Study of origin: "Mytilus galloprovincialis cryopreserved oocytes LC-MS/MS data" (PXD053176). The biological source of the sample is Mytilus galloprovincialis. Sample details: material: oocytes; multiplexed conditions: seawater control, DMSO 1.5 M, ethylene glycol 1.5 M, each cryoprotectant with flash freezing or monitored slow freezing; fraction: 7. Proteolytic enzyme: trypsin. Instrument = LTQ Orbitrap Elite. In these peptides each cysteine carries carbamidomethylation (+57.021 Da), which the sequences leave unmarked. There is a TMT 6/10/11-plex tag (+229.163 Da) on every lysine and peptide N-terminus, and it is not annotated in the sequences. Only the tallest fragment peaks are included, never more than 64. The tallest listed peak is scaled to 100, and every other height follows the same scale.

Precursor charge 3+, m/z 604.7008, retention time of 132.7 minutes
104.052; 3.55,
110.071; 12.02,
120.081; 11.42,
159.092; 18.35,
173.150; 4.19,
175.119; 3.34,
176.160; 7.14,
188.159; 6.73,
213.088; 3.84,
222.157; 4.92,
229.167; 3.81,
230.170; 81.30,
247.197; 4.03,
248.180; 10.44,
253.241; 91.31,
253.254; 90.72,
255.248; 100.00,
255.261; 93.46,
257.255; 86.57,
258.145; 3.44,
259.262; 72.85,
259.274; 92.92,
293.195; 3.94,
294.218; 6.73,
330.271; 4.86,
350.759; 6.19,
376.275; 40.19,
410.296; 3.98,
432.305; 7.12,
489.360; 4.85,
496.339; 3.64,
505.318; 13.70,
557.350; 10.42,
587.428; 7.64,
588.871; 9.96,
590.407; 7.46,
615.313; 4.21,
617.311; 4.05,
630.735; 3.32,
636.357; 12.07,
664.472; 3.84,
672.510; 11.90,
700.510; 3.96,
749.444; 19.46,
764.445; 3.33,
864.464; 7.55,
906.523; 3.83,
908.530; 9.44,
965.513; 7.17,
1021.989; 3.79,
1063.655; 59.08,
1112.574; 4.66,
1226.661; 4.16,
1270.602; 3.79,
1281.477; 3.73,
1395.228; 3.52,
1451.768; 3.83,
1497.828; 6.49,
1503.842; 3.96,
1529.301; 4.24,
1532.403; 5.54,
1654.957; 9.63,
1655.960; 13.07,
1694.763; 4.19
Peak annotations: 376.28 is y1 +K | 505.32 is y2 +E | 636.36 is y3 +M | 749.44 is y4 +L | 864.46 is y5 +D | 965.51 is y6 +T | 1112.57 is y7 +F | 587.43 is b1 +K | 294.22 is b1(2+) | 700.51 is b2 +L | 350.76 is b2(2+) | 1063.66 is b5 +FTD | 588.87 is b6(2+) +L | 672.51 is a2 | 104.05 is M immonium | 120.08 is F immonium | 230.17 is tag ion
Possible identities:
1. KLFTDLMEK (high, 99%)
Chemical formula: C75[13C]12H145N14[15N]3O21S | Theoretical neutral mass: 1811.0835 Da | Mass error: -1.6 ppm | Cleavages seen: 8 of 8 | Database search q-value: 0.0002 | From protein: non-specific serine/threonine protein kinase (MGAL_10B022875, A0A8B6FEU8) | Neutral mass: 1811.081 Da | Order not fixed by the main ion series: none